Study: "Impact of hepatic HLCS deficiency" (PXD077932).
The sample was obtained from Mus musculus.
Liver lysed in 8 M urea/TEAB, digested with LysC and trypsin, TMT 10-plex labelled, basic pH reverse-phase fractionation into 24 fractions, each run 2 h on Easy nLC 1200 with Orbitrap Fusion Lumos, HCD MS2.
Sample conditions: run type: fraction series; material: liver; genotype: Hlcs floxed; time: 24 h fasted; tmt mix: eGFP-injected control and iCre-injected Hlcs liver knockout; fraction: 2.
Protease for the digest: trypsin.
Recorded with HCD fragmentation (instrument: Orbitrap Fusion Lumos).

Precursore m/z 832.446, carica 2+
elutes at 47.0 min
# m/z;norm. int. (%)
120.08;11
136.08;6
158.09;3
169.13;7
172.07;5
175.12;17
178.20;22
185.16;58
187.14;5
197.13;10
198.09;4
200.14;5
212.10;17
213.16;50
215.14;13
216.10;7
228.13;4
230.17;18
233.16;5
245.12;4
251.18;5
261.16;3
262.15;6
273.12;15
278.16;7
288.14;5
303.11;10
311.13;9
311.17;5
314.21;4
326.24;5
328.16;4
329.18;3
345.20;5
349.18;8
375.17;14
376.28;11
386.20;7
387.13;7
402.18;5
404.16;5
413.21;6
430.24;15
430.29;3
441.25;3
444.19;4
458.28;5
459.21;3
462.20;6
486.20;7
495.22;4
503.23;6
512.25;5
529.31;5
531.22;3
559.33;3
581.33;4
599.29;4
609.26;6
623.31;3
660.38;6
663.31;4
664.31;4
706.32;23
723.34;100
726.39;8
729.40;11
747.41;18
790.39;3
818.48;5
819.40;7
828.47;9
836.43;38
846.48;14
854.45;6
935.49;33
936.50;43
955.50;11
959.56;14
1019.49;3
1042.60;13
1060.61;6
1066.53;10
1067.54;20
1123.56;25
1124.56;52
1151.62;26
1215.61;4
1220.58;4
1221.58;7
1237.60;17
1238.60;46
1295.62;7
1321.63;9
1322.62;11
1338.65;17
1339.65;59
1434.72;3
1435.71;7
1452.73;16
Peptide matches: {"LVITNGMVIPNYSSR": "99%"}
Molecular formula: C73H122N20O22S; Monoisotopic mass: 1662.8763 Da; Explained intensity: 46%; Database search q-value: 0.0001; From protein: Urocanate hydratase (Uroc1, Q8VC12); Location: 174-188; Species: Mus musculus; Observed mass: 1662.877 Da; Order not fixed by the main ion series: L1-V2, P10-N11
Ion assignments:
| m/z | ion |
|---|---|
| 136.08 | immonium Y |
| 158.09 | y1-NH3 |
| 175.12 | y1 |
| 185.16 | a2 |
| 213.16 | b2 |
| 245.12 | y2-NH3 |
| 262.15 | y2 |
| 273.12 | int TNG |
| 288.14 | int GMV |
| 303.11 | int NGM |
| 311.17 | int ITN-H2O |
| 314.21 | int VIT |
| 326.24 | b3 |
| 329.18 | int ITN |
| 349.18 | y3 |
| 375.17 | int PNY |
| 386.20 | int ITNG |
| 402.18 | int NGMV |
| 404.16 | int TNGM |
| 462.20 | int PNYS |
| 495.22 | y4-NH3 |
| 512.25 | y4 |
| 581.33 | b6-NH3 |
| 609.26 | y5-NH3 |
| 706.32 | y6-NH3 |
| 723.34 | y6 |
| 729.40 | b7 |
| 819.40 | y7-NH3 |
| 828.47 | b8 |
| 836.43 | y7 |
| 935.49 | y8 |
| 1066.53 | y9 |
| 1123.56 | y10 |
| 1220.58 | y11-NH3 |
| 1221.58 | y11-NH3+i |
| 1237.60 | y11 |
| 1321.63 | y12-NH3 |
| 1338.65 | y12 |